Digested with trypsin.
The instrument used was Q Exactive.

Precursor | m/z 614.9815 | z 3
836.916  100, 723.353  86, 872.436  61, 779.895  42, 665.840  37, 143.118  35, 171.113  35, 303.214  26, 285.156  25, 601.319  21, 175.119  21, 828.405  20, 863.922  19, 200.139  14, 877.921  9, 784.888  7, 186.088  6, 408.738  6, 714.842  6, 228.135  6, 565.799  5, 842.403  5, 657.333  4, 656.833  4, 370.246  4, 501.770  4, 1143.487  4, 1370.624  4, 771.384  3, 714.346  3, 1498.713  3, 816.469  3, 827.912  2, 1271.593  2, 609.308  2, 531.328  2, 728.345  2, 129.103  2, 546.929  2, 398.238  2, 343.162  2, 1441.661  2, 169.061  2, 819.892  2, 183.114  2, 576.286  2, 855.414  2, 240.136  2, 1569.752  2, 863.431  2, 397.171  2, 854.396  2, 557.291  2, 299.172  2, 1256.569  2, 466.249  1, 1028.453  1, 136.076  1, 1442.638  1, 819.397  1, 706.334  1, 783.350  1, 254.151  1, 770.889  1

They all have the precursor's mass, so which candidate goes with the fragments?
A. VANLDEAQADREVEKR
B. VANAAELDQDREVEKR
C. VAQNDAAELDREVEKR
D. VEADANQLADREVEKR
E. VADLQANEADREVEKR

(A)
Per candidate, the matched b and y ions number 17 for A, 14 for B, 13 for C, 12 for D and 13 for E.

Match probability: 0.99
Fragment ions: a2 at 143.118, b2 at 171.113, y1 at 175.119, internal AN at 186.088, internal NL-CO at 200.139, internal NL at 228.135, b3 at 285.156, internal ANL at 299.172, y2 at 303.214, internal NLD at 343.162, a4 at 370.246, b4 at 398.238, y6^2 at 408.738, y7^2 at 466.249, y8^2 at 501.770, y4 at 531.328, y9-NH3^2 at 557.291, y9^2 at 565.799, y10^2 at 601.319, p-NH3^3 at 609.308, y11-NH3^2 at 657.333, y11^2 at 665.840, y12-H2O^2 at 714.346, y12-NH3^2 at 714.842, y12^2 at 723.353, y13-NH3^2 at 771.384, y13^2 at 779.895, y6 at 816.469, y14-H2O^2 at 827.912, y14-NH3^2 at 828.405, y14^2 at 836.916, y15-H2O^2 at 863.431, y15-NH3^2 at 863.922, y15^2 at 872.436